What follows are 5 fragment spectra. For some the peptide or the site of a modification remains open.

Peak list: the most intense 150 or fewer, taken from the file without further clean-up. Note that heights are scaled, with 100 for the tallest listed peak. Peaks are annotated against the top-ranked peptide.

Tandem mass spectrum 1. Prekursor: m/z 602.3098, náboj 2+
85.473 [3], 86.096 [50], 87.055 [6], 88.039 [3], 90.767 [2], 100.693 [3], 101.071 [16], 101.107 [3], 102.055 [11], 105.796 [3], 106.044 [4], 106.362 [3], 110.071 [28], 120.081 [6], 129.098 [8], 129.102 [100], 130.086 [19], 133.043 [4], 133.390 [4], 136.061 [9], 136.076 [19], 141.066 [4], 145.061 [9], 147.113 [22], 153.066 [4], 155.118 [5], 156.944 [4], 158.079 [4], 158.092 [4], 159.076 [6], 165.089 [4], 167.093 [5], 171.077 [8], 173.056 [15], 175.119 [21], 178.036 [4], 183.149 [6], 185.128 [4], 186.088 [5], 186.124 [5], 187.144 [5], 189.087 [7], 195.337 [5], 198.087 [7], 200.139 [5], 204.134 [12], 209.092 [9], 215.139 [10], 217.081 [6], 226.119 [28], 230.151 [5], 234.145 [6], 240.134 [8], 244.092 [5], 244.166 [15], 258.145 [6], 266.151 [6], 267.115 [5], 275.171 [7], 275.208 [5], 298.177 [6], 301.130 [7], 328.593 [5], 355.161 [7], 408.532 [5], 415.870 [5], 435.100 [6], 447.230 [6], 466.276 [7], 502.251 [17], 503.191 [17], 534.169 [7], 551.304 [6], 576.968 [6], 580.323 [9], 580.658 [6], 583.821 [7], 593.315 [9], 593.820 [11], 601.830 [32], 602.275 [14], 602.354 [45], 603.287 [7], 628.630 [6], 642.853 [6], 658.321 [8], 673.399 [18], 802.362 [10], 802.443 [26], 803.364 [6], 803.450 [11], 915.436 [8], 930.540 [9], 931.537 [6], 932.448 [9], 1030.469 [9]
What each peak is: nothing assigned
Best hit: no peptide assigned
Measured neutral mass: 1202.605 Da

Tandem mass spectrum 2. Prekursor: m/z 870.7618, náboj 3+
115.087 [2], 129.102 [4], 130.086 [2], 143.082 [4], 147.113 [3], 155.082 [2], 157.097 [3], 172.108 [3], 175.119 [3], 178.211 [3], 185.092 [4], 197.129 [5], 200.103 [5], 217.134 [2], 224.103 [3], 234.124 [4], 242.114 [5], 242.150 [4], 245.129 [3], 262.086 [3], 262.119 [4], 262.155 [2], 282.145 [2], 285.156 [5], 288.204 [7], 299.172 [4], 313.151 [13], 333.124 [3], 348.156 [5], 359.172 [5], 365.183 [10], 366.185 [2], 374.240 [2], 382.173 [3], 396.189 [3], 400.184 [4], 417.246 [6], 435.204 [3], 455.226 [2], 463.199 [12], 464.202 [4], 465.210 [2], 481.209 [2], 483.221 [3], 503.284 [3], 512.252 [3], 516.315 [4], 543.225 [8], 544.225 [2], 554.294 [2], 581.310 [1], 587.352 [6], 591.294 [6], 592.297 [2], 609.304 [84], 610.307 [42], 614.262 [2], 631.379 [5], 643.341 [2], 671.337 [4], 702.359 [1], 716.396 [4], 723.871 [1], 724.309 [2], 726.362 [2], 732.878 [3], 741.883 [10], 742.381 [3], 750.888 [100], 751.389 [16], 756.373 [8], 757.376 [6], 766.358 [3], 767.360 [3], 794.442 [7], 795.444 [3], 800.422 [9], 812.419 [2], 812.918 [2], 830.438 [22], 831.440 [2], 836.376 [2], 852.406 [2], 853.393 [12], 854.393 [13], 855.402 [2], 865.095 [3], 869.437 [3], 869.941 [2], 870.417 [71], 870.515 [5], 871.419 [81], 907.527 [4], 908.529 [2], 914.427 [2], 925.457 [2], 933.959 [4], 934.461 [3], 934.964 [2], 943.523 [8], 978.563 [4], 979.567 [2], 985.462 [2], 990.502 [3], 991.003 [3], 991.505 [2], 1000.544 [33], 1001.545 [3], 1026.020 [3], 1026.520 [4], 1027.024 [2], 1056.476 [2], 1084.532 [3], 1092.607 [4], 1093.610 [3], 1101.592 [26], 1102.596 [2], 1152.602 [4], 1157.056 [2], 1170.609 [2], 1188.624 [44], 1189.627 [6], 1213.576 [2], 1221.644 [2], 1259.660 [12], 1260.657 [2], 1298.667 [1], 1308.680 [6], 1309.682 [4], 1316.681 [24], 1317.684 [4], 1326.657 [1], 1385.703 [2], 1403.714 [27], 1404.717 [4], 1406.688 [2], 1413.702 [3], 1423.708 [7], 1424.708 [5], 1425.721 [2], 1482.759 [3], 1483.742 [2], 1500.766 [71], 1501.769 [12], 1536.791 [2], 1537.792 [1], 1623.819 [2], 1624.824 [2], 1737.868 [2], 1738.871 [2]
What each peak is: nothing assigned
Best hit: no reliable match
Measured neutral mass: 2609.264 Da

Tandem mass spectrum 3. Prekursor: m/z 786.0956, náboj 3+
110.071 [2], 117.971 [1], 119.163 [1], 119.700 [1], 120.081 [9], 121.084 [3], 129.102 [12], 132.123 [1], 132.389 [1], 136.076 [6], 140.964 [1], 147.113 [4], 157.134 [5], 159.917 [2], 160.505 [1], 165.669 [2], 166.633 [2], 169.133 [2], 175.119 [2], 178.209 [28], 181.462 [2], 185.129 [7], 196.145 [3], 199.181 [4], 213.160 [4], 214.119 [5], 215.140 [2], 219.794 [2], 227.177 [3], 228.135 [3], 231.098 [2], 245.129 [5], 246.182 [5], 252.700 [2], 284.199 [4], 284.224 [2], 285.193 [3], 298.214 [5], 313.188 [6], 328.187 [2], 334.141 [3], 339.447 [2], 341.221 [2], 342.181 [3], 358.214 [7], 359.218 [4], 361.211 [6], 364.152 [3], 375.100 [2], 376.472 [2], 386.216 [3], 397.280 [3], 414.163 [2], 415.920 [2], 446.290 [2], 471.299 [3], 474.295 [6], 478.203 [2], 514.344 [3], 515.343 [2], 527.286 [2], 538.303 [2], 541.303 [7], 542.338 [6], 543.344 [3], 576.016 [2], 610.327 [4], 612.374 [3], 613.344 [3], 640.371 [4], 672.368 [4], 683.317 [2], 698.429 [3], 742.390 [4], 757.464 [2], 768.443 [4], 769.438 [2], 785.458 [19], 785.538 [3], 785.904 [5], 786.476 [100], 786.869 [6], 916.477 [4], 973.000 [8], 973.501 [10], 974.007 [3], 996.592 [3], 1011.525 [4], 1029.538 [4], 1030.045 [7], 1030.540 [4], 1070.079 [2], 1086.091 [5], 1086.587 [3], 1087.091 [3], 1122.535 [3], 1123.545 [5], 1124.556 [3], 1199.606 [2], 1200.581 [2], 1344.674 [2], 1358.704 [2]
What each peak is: nothing assigned
Best hit: unidentified
Measured neutral mass: 2355.265 Da

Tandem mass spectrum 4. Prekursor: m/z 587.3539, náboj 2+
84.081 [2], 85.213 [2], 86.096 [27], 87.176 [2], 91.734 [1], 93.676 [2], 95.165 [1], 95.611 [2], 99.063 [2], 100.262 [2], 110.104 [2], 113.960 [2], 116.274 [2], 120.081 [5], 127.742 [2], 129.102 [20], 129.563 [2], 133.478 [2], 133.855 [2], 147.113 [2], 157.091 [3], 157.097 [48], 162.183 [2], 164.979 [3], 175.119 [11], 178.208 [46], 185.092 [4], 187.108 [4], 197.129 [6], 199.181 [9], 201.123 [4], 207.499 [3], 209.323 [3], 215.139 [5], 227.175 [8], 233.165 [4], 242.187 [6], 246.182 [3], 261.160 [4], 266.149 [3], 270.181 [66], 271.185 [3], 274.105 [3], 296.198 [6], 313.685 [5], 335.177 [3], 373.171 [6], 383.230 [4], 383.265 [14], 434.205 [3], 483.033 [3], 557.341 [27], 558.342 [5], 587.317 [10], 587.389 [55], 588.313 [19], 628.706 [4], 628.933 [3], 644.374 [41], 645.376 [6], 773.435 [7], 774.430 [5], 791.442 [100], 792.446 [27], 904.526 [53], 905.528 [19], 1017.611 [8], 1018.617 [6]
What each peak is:
ion	m/z
y6	791.442
y7	904.526
y5	644.374
imm(L/I)	86.096
y6 iso1	792.446
y7 iso1	905.528
y1	175.119
int. LI-CO	199.181
y8	1017.611
int. LI	227.175
y6-H2O	773.435
y8 iso1	1018.617
y5 iso1	645.376
imm(F)	120.081
y5-H2O^2+	313.685
y6-H2O iso1	774.430
int. IF	261.160
int. IF-CO	233.165
Best hit: [Acetyl]-LLIFENILR as its M+1 isotope
Assignment confidence: probable
Modifications: acetylation on the N-terminus | Intensity explained: 45% | Measured neutral mass: 1172.693 Da (M+1 peak)

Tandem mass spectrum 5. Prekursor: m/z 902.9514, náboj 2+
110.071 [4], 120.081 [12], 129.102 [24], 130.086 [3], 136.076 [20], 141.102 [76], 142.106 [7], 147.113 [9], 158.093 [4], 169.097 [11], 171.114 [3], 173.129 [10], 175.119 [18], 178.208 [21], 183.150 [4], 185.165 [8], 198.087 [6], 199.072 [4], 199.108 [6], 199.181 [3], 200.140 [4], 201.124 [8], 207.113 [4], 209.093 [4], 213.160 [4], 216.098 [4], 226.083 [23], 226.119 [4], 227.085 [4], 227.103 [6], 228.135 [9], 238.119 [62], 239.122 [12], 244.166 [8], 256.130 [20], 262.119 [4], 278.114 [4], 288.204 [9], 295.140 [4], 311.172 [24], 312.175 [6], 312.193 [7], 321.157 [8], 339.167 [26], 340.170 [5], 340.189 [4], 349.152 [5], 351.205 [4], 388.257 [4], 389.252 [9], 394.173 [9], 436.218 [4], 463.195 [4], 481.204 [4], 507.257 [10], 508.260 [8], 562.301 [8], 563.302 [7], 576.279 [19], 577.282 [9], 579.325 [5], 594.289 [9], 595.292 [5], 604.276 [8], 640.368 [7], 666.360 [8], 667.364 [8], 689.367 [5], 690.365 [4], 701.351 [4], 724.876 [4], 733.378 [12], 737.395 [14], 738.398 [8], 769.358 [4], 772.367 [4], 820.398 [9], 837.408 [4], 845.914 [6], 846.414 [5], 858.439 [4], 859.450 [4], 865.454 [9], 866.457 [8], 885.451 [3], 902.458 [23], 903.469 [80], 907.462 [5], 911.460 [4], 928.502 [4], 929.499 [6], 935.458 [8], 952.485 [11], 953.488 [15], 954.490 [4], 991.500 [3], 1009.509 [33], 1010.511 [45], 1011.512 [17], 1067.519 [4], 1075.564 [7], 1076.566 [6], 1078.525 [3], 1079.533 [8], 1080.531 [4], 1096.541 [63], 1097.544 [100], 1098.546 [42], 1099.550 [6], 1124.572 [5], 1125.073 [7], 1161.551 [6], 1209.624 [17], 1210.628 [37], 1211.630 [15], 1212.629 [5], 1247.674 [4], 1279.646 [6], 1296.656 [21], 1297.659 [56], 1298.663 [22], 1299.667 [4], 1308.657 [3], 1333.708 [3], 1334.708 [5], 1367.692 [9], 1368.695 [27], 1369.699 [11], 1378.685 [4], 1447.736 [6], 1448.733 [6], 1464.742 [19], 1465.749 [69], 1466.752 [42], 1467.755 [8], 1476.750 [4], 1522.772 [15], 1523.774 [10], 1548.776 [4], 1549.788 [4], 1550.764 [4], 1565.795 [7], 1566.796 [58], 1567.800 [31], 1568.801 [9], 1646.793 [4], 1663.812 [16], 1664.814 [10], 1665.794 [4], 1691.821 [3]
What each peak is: nothing assigned
Best hit: no peptide assigned
Measured neutral mass: 1803.888 Da

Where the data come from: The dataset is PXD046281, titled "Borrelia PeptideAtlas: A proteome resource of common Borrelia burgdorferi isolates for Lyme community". Origin (species): Borreliella burgdorferi. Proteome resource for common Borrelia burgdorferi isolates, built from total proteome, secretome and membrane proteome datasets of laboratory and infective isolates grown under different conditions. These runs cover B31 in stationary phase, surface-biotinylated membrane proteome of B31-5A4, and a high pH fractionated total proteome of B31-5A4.